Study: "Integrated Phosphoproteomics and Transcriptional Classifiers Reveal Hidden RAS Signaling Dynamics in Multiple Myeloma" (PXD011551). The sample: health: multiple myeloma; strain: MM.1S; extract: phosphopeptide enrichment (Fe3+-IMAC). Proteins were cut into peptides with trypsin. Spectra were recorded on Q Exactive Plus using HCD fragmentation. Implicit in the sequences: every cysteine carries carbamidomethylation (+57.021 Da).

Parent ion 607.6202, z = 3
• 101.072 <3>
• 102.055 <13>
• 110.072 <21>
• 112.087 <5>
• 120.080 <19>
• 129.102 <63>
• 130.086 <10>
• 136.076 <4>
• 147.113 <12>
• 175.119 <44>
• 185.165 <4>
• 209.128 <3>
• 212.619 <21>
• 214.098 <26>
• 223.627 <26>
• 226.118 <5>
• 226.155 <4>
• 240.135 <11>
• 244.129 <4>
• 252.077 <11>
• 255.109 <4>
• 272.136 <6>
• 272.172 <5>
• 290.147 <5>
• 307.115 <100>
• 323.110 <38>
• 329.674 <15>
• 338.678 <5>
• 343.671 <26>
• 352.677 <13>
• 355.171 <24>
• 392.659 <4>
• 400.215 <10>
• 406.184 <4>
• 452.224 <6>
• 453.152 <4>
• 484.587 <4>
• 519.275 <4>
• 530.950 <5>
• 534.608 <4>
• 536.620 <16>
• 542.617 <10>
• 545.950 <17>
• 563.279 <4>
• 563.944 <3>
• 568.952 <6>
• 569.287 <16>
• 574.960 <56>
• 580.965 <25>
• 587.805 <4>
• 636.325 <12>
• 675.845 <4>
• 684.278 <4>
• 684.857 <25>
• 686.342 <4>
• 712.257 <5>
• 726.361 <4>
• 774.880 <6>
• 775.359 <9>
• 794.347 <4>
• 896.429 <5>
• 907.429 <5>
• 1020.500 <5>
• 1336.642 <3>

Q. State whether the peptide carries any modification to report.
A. Yes: phosphorylation on T3.

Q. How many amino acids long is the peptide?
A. It has 14 residues.

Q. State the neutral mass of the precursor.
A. First m/z − 1.00728, then × 3: 1819.839 Da.

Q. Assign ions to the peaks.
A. {"y1": 175.12, "y2": 290.15, "y3(2+)": 223.63, "y6(2+)": 406.18, "y8(2+)": 519.28, "y9(2+)": 587.81, "y10(2+)": 636.33, "y11(2+)": 684.86, "y12(2+)": 775.36, "b2": 272.14, "b3": 453.15, "b6(2+)": 392.66, "y6-NH3": 794.35, "y7-NH3": 907.43, "y8-NH3": 1020.50, "y11-H2O(2+)": 675.85, "y12-H3PO4(2+)": 726.36, "b2-NH3": 255.11, "b3-H3PO4": 355.17, "b4-H3PO4": 452.22, "b6-H3PO4": 686.34, "b6-H3PO4(2+)": 343.67, "b7-H3PO4(2+)": 400.22, "b13-H3PO4(2+)": 774.88, "parent-H3PO4(3+)": 574.96, "immonium H": 110.07, "immonium R-NH3": 112.09, "immonium Y": 136.08}

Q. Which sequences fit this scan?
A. DRT(ph)PPHLLYSDRDR
P(correct): 0.99

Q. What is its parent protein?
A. Putative RNA-binding protein 15B (RBM15B, Q8NDT2), residues 530 to 543.

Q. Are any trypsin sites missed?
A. 2 left uncut: after R2 and R12.

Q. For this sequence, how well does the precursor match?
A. The deviation from the calculated m/z of 607.6195 is +1.2 ppm.

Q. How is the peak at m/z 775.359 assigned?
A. The m/z 775.359 peak is y12(2+), meaning the last 12 residues (TPPHLLYSDRDR), charge 2+.